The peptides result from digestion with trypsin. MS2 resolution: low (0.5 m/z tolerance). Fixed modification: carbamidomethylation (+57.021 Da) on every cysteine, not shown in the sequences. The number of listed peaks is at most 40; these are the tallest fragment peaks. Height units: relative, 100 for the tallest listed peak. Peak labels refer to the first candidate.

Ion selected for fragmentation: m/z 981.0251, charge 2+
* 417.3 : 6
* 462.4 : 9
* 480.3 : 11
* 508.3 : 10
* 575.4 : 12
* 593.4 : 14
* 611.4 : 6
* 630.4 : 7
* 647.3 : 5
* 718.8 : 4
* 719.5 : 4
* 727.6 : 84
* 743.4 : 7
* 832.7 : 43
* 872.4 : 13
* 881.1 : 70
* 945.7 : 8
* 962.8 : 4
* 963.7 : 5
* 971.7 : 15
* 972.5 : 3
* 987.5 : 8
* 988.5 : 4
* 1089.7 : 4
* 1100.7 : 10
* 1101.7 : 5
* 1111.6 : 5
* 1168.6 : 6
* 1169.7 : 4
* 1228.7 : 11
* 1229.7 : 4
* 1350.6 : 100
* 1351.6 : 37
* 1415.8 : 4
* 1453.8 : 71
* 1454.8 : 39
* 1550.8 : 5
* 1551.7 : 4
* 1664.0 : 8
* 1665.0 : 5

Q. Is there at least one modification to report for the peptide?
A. No reportable modification.

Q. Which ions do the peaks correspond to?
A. y3 = 417.3, a5 = 480.3, b5 = 508.3, y5 = 630.4, y12++ = 727.6, y6 = 743.4, y14++ = 832.7, y7 = 872.4, y16++ = 945.7, precursor-H2O++ = 971.7, y8 = 987.5, y8 iso1 = 988.5, b10 = 1089.7, y9 = 1100.7, y9 iso1 = 1101.7, y10 = 1228.7, y10 iso1 = 1229.7, y12 = 1453.8, y12 iso1 = 1454.8, y14 = 1664.0, y14 iso1 = 1665.0

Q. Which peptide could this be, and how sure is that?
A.
1. APEPIPQQIDEINVEIR 99%

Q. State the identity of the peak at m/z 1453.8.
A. The identity of the m/z 1453.8 peak is y12: the last 12 residues (PQQIDEINVEIR), charge 1+.